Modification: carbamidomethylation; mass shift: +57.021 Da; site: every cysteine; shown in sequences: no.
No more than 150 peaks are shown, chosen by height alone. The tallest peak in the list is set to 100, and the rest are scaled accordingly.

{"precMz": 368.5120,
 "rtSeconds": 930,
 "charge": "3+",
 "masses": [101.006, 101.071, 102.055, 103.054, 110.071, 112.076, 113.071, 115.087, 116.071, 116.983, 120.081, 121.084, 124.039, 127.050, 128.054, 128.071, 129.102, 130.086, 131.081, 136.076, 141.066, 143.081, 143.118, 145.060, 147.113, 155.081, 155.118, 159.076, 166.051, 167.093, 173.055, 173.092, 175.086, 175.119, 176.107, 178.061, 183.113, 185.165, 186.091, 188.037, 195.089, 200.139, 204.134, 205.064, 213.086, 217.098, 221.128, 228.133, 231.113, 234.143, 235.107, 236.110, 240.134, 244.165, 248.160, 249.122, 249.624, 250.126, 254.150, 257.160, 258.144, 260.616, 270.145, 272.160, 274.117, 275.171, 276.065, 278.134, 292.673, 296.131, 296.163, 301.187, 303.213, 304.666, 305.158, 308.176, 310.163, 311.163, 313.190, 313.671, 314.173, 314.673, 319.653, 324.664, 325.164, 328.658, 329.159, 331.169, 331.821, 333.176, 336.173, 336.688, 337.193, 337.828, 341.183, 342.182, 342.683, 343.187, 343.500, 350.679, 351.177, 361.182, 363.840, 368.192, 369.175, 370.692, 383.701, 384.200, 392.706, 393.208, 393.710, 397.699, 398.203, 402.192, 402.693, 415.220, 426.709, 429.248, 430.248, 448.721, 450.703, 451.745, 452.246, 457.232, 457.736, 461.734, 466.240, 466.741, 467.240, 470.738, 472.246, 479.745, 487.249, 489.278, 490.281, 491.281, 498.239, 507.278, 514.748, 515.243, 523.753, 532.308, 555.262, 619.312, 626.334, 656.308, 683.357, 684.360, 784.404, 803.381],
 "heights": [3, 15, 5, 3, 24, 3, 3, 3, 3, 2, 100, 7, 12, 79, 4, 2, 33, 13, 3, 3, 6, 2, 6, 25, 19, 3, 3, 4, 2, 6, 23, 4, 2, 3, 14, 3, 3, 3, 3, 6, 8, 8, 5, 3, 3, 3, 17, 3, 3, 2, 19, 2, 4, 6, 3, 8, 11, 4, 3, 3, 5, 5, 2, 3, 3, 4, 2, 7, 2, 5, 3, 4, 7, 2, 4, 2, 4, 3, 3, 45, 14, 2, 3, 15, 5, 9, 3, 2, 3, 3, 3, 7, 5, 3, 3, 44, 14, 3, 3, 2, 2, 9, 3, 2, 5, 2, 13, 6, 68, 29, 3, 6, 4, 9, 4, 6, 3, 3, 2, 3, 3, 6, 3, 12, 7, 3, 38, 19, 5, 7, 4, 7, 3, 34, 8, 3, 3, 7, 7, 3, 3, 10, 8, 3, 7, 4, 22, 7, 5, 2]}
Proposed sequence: GDFTGHGERK (confidence 99%)
Molecular formula: C46H70N16O16
Calculated mass: 1102.5156 Da
Precursor error: -1.3 ppm
Intensity explained: 58%
Cleavages seen: 8 of 9
Observed mass: 1102.514 Da
Peak identities: 147.113: y1, 303.213: y2, 489.278: y4, 626.334: y5, 313.671: y5²⁺, 683.357: y6, 342.182: y6²⁺, 784.404: y7, 392.706: y7²⁺, 466.240: y8²⁺, 311.163: y8³⁺, 523.753: y9²⁺, 173.055: b2, 129.102: y1-H2O, 130.086: y1-NH3, 472.246: y4-NH3, 304.666: y5-H2O²⁺, 305.158: y5-NH3²⁺, 333.176: y6-H2O²⁺, 383.701: y7-H2O²⁺, 457.232: y8-H2O²⁺, 514.748: y9-H2O²⁺, 515.243: y9-NH3²⁺, 145.060: a2, 131.081: TG-CO internal, 141.066: TG-H2O internal, 159.076: TG internal, 167.093: GH-CO internal, 195.089: GH internal, 221.128: FT-CO internal, 231.113: FT-H2O internal, 249.122: FT internal, 102.055: E immonium, 110.071: H immonium, 120.081: F immonium, 121.084: F immonium isotope, 314.173: y5²⁺ isotope, 314.673: y5²⁺ 2nd isotope, 342.683: y6²⁺ isotope, 343.187: y6²⁺ 2nd isotope, 384.200: y7-H2O²⁺ isotope, 393.208: y7²⁺ isotope, 393.710: y7²⁺ 2nd isotope, 457.736: y8-H2O²⁺ isotope, 466.741: y8²⁺ isotope, 467.240: y8²⁺ 2nd isotope, 490.281: y4 isotope, 491.281: y4 2nd isotope, 684.360: y6 isotope

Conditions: Sampled organism(s): Homo sapiens. Recorded for this sample: material: colorectal tissue, microdissected cells (FFPE); clinical group: adenoma. The digesting enzyme was trypsin. Fragmented using HCD.